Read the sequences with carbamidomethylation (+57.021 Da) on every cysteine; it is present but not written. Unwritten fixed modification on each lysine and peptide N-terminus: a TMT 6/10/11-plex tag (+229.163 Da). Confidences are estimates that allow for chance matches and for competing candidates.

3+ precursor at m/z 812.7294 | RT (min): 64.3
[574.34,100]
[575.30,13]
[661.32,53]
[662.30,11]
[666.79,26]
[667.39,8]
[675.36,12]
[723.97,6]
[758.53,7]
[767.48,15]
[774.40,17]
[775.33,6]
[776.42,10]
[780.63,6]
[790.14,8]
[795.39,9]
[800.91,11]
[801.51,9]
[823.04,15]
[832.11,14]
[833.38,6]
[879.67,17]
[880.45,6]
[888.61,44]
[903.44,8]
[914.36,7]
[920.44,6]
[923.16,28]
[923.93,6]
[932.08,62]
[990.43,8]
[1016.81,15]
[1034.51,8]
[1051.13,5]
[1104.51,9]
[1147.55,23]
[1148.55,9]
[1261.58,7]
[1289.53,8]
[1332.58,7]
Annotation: 574.34 -> y6, 661.32 -> y7 +S, 774.40 -> y8 +L, 903.44 -> y9 +E, 990.43 -> y10 +S, 1104.51 -> y11 +N, 1289.53 -> y13 +NA, 675.36 -> b5, 776.42 -> b6 +T, 833.38 -> b7 +G, 920.44 -> b8 +S, 1034.51 -> b9 +N, 1147.55 -> b10 +I, 1261.58 -> b11 +N, 1332.58 -> b12 +A, 666.79 -> b12++, 723.97 -> b13++ +N, 767.48 -> b14++ +S, 832.11 -> b15++ +E, 888.61 -> b16++ +L, 932.08 -> b17++ +S, 823.04 -> b15-H2O++, 879.67 -> b16-H2O++, 923.16 -> b17-H2O++, 575.30 -> y6 isotope, 662.30 -> y7 isotope, 775.33 -> y8 isotope, 1148.55 -> b10 isotope
ID: SAGTETGSNINANSELSPSAGSR (confidence 99%)
Modified residues: only the fixed ones; Theoretical neutral mass: 2435.1727 Da; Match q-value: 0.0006; Source protein: Sister chromatid cohesion protein PDS5 homolog A (Pds5a, Q6A026); Position in protein: 1158-1180; Precursor neutral mass: 2435.166 Da

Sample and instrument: The specimen is from Mus musculus. The proteins were cleaved with trypsin. The peptide ions were fragmented by CID; the mass spectrometer was Orbitrap Fusion Lumos. MS2 resolution: low (0.5 m/z tolerance).